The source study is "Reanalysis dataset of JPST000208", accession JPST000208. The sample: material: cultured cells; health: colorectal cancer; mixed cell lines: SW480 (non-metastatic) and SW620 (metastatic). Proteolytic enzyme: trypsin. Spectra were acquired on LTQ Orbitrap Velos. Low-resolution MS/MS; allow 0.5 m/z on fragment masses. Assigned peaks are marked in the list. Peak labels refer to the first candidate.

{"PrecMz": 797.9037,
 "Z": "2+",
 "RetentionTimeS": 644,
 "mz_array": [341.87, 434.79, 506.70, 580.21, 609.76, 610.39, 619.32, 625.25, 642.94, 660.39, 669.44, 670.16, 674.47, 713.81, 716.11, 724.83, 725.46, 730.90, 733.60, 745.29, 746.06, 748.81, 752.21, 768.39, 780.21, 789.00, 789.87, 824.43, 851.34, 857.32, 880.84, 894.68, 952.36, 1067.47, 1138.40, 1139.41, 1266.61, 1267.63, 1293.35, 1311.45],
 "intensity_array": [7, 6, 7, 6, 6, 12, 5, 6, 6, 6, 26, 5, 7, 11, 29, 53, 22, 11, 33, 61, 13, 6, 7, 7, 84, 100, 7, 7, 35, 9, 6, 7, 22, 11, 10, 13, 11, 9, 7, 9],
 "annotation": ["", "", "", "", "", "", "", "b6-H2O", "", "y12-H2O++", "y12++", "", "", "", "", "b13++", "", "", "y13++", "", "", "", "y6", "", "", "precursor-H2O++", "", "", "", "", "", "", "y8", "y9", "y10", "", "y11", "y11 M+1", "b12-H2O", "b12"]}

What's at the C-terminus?
K, lysine.

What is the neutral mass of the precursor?
1593.793 Da, where the mass equals 2 times (m/z − 1.00728).

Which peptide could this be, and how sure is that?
{"EKAKADAEYYAAHK": 0.99}

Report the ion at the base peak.
The ion at m/z 789.00 is precursor-H2O++, corresponding to the whole peptide after loss of water.

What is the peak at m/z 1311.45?
Ion: b12. m/z: 1311.45. Corresponds to the first 12 residues (EKAKADAEYYAA), charge 1+.

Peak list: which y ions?
y6, y8, y9, y10, y11, y12 and y13.